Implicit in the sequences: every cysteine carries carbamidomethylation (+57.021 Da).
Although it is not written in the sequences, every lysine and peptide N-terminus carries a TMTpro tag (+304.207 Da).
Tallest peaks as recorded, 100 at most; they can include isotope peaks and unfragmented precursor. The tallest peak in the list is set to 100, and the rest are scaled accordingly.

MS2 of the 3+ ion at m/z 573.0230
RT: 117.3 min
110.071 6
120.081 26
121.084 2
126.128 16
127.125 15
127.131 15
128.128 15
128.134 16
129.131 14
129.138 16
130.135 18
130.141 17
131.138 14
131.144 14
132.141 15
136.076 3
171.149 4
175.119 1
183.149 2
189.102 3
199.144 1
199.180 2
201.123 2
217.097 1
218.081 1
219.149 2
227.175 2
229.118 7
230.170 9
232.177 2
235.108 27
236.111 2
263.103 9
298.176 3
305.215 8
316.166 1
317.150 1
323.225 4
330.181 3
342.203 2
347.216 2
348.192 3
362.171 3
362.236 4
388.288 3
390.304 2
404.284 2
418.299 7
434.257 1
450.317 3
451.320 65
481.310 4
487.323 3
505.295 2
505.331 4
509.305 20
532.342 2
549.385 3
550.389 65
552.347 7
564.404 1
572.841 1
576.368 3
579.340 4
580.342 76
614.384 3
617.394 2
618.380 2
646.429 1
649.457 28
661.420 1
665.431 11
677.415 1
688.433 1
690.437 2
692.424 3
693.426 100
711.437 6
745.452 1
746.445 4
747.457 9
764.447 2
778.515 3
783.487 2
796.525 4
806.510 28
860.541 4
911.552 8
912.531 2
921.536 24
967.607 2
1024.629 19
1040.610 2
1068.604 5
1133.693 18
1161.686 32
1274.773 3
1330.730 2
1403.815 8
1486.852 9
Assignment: GFALLN[Deamidated]FVVK
Match probability: 99%
Other contenders: n/a
Formula: C71[13C]14H135N13[15N]4O19 | Share of listed intensity explained: 78% | Cleavages seen: 9 of 9 | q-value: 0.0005 | From protein: Procollagen-lysine,2-oxoglutarate 5-dioxygenase 2 (Plod2, Q9R0B9) | Location: 645-654 | Observed mass: 1716.047 Da | Order taken from the database: none
Peak assignments:
- 120.081: imm F
- 121.084: imm F isotope
- 126.128: tag reporter
- 127.125: tag reporter
- 127.131: tag reporter
- 128.128: tag reporter
- 128.134: tag reporter
- 129.131: tag reporter
- 129.138: tag reporter
- 130.135: tag reporter
- 130.141: tag reporter
- 131.138: tag reporter
- 131.144: tag reporter
- 132.141: tag reporter
- 171.149: int(VV-CO)
- 199.144: int(VV)
- 199.180: int(LL-CO)
- 201.123: int(LN[Deamidated]-CO)
- 227.175: int(LL)
- 229.118: int(LN[Deamidated])
- 235.108: int(N[Deamidated]F-CO)
- 236.111: int(N[Deamidated]F-CO) isotope
- 263.103: int(N[Deamidated]F)
- 305.215: tag ion
- 342.203: int(LLN[Deamidated])
- 362.171: int(N[Deamidated]FV)
- 362.236: b1
- 451.320: y1
- 481.310: a2
- 509.305: b2
- 550.389: y2
- 552.347: a3
- 580.342: b3
- 649.457: y3
- 665.431: a4
- 693.426: b4
- 778.515: y4-H2O
- 796.525: y4
- 806.510: b5
- 911.552: y5
- 921.536: b6
- 1024.629: y6
- 1040.610: a7
- 1068.604: b7

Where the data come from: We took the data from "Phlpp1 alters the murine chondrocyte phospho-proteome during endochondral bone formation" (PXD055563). The material is from Mus musculus. Sample conditions: material: chondrocytes; extract: total protein (unenriched); fraction: 08. The proteins underwent trypsin digestion. Run on Orbitrap Fusion Lumos.